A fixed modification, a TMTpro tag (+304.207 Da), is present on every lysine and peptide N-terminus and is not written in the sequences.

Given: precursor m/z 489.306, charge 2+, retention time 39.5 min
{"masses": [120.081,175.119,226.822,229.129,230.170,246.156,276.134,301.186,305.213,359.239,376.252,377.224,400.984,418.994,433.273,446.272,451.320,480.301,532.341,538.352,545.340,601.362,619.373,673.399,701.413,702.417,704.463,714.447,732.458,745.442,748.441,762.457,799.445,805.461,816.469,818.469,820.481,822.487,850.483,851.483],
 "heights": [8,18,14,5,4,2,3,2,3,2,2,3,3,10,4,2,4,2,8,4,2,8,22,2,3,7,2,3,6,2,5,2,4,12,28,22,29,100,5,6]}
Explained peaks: 175.119: y1, 229.129: y2-NH3, 246.156: y2, 305.213: tag ion, 359.239: y3, 433.273: b2, 446.272: y4, 480.301: parent-H2O²⁺, 532.341: b3, 545.340: y5, 601.362: b4-H2O, 619.373: b4, 704.463: a5, 714.447: b5-H2O, 732.458: b5
Proposed peptide: GAVSIAR
Confidence: high, 99%
Could also be: none found
PTMs: only the fixed ones; Chemical formula: C36[13C]7H77N11[15N]2O12

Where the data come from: The digest was prepared with trypsin. The instrument in this experiment was Orbitrap Fusion Lumos.